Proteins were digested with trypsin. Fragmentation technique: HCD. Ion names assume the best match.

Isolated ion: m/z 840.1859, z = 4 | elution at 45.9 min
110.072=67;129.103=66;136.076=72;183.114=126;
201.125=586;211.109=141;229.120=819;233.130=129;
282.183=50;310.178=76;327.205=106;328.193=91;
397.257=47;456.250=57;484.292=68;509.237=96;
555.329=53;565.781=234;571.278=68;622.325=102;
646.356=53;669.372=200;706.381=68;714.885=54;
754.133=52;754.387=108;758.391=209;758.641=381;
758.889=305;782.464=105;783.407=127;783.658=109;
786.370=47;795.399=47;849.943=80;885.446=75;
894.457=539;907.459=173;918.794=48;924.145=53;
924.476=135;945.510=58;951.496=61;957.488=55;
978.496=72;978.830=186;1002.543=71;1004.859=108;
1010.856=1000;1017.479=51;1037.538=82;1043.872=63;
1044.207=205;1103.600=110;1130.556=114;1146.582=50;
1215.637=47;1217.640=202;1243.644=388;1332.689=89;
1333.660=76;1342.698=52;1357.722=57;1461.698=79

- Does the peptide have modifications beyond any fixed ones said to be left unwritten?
  Yes, list deamidation on N18.

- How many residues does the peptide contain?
  Number of residues: 29.

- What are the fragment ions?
  397.257 [y(3)]; 484.292 [y(4)]; 555.329 [y(5)]; 669.372 [y(6)]; 782.464 [y(7)]; 945.510 [y(8)]; 1002.543 [y(9)]; 1103.600 [y(10)]; 1217.640 [y(11)]; 1332.689 [y(12)]; 1461.698 [y(13)]; 795.399 [y(14) 2+]; 894.457 [y(16) 2+]; 924.145 [y(24) 3+]; 978.496 [y(25) 3+]; 1010.856 [y(26) 3+]; 758.391 [y(26) 4+]; 1043.872 [y(27) 3+]; 229.120 [b(2)]; 328.193 [b(3)]; 129.103 [y(1)-H2O]; 885.446 [y(16)-H2O 2+]; 211.109 [b(2)-H2O]; 310.178 [b(3)-H2O]; 201.125 [a(2)]; 327.205 [int(PTK)]; 456.250 [int(PTKE)]; 571.278 [int(PTKEN(+0.98))]; 110.072 [Imm-H]; 136.076 [Imm-Y]; 758.641 [y(26) 4+ iso1]; 758.889 [y(26) 4+ iso2]; 924.476 [y(24) 3+ iso1]; 978.830 [y(25) 3+ iso1]; 1044.207 [y(27) 3+ iso1]

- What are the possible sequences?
  1) EVVPYEENRVELIPTKEN(+0.98)NTGYINASHIK, probability 0.85
2) EVVPYEENRVELIPTKENN(+0.98)TGYINASHIK, probability 0.15
The site of the modification is ambiguous.